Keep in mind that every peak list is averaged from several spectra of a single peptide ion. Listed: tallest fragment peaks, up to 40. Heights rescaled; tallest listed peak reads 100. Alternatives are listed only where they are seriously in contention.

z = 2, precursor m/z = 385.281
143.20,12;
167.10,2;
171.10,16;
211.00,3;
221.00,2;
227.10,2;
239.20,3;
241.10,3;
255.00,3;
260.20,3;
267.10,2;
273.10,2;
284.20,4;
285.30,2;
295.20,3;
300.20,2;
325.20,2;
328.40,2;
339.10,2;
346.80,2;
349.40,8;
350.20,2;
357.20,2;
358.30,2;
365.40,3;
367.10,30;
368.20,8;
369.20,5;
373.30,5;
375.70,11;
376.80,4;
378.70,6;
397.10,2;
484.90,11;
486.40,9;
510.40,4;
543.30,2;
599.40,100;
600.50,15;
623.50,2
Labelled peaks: 260.20 -> y2, 373.30 -> y3, 486.40 -> y4, 599.40 -> y5, 300.20 -> y5++, 171.10 -> b2, 284.20 -> b3, 510.40 -> b5, 623.50 -> b6, 143.20 -> a2, 600.50 -> y5 13C
Top candidate: AVLLLLK, 0.99
Modifications: none
Molecular formula: C38H72N8O8
Monoisotopic mass: 768.5473 Da
Matched intensity: 57%
Taxon: Schizosaccharomyces pombe

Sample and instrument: In terms of species, the sample is from Schizosaccharomyces pombe. Dissociation method: CID. Low-resolution MS/MS; allow 0.5 m/z on fragment masses.